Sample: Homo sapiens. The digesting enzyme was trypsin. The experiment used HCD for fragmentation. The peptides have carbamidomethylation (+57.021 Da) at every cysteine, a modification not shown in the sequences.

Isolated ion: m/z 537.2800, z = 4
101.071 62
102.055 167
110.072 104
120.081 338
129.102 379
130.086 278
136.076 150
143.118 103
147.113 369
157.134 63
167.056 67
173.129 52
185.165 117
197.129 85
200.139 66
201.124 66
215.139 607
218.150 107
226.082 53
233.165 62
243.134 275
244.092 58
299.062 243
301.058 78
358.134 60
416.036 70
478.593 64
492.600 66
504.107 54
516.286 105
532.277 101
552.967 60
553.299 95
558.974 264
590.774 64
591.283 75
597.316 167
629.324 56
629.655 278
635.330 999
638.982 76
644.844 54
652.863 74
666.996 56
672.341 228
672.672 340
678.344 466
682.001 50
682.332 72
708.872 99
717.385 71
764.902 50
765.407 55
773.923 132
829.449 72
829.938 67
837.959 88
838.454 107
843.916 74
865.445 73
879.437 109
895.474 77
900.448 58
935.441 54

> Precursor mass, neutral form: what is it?
With 1.00728 as the proton mass, (m/z − 1.00728) × 4 = 2145.091 Da.

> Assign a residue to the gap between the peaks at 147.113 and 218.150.
Between the peaks lies a gap of 71.037, matching alanine (A), for which the residue mass is 71.037.

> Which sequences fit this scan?
1. LENDQIESLRQRFGGGQAK (very strong, 99%)

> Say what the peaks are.
635.330 -> y17+++ | 215.139 -> a2 | 678.344 -> y18+++ | 129.102 -> y1-H2O | 147.113 -> y1 | 120.081 -> imm(F) | 130.086 -> y1-NH3 | 243.134 -> b2 | 558.974 -> y15+++ | 102.055 -> imm(E) | 597.316 -> y16+++ | 773.923 -> y14++ | 218.150 -> y2 | 838.454 -> y15++ 13C | 516.286 -> y14+++ | 708.872 -> y13-NH3++ | 837.959 -> y15++ | 895.474 -> y16++ | 652.863 -> y12++ | 829.449 -> y15-NH3++ | 717.385 -> y13++ | 201.124 -> y2-NH3 | 200.139 -> y2-H2O | 478.593 -> y13+++ | 101.071 -> imm(Q) | 358.134 -> int NDQ | 244.092 -> int EN | 765.407 -> y14-NH3++ | 226.082 -> int EN-H2O

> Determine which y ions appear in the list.
y1, y2, y12, y13, y14, y15, y16, y17 and y18.

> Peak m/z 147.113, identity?
Identity of m/z 147.113: y1 - the last residue (K), charge 1+.

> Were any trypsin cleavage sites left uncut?
2, located after R10 and R12.

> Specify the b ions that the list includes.
b2.